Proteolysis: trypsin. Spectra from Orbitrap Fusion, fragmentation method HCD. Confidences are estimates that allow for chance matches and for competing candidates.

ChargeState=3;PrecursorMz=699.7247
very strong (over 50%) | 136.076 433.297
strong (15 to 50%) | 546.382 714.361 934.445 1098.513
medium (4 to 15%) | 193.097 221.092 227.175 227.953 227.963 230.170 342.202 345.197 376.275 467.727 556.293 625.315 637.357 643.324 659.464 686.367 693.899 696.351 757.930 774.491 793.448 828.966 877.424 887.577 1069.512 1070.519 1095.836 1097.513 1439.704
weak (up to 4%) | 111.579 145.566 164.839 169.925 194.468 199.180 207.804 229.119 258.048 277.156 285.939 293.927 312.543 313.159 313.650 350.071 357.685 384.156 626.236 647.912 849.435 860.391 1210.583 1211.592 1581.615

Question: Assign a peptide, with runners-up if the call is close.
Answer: (+229.16)-DPNSAYGYLLDLLGK(+229.16) - 0.99

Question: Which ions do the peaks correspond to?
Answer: 136.076 imm. Y | 193.097 YG-CO internal | 199.180 LL-CO internal | 221.092 YG internal | 227.175 LL internal | 229.119 LD internal | 230.170 intact tag | 277.156 YL internal | 342.202 LLD internal | 345.197 b1 | 376.275 y1 | 384.156 YGY internal | 433.297 y2 | 546.382 y3 | 556.293 b3 | 625.315 b4-H2O | 643.324 b4 | 659.464 y4 | 686.367 a5 | 696.351 b5-H2O | 714.361 b5 | 774.491 y5 | 849.435 a6 | 860.391 b6-NH3 | 877.424 b6 | 887.577 y6 | 934.445 b7 | 1069.512 a8 | 1070.519 a8 isotope | 1097.513 b8 | 1210.583 b9 | 1211.592 b9 isotope

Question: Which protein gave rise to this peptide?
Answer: Hypoxia up-regulated protein 1 (Grp170, O46067), residues 79 to 93; it is shared, with other genes numbering 1.

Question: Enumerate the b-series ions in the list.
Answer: b1, b3, b4, b5, b6, b7, b8 and b9.

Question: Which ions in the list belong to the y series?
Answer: y1, y2, y3, y4, y5 and y6.